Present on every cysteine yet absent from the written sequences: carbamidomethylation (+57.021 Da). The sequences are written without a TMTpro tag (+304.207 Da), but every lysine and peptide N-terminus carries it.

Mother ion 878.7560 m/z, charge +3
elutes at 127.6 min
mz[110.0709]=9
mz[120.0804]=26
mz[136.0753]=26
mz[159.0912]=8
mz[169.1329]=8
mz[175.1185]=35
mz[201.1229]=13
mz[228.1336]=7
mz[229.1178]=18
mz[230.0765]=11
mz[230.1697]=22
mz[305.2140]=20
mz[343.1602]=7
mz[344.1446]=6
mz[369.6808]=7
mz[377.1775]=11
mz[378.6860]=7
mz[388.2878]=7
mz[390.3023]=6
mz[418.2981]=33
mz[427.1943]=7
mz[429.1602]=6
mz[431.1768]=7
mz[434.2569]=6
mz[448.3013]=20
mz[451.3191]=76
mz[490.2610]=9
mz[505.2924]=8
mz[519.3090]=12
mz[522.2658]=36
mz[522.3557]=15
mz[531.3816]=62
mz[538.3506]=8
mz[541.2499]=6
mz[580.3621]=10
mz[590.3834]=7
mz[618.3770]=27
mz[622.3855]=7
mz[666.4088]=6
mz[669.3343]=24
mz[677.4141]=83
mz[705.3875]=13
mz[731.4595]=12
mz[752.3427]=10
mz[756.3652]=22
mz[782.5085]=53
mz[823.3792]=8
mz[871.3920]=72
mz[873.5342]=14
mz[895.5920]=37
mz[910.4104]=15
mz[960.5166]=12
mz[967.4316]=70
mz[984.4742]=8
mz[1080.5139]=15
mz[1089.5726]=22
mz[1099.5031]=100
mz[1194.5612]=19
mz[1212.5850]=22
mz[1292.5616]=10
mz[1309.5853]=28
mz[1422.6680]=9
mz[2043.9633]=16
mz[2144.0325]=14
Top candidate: GCFSDLDLIDNLGSAMMLSDR
Confidence: near certain
Error: +0.1 ppm; Bonds covered: 17 of 20; Protein's organism: Mus musculus; Order not fixed by the main ion series: G1-C2, S19-D20
Peak assignments:
| m/z | ion |
|---|---|
| 1099.5031 | b7 |
| 871.3920 | b5 |
| 967.4316 | y9 |
| 522.2658 | b2 |
| 175.1185 | y1 |
| 1309.5853 | y12 |
| 120.0804 | immonium F |
| 669.3343 | b3 |
| 756.3652 | b4 |
| 1212.5850 | b8 |
| 305.2140 | tag ion |
| 1194.5612 | y11 |
| 229.1178 | int(DL) |
| 910.4104 | y8 |
| 1080.5139 | y10 |
| 201.1229 | int(LS) |
| 230.0765 | int(DN) |
| 377.1775 | y3 |
| 1292.5616 | y12-NH3 |
| 752.3427 | y6 |
| 1422.6680 | y13 |
| 490.2610 | y4 |
| 984.4742 | b6 |
| 823.3792 | y7 |
| 431.1768 | int(SDLD) |
| 343.1602 | int(IDN) |
| 228.1336 | int(NL) |
| 344.1446 | int(DLD) |

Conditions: Species of origin: Mus musculus. Cell lysis in SDS/TEAB, S-trap trypsin digestion, TMTpro labelling, basic pH fractionation into 12 concatenated fractions; part analysed as total proteome, rest Fe-NTA phosphopeptide enriched; nanoLC C18 120 min gradient, Orbitrap Eclipse DDA. Proteolysis: trypsin.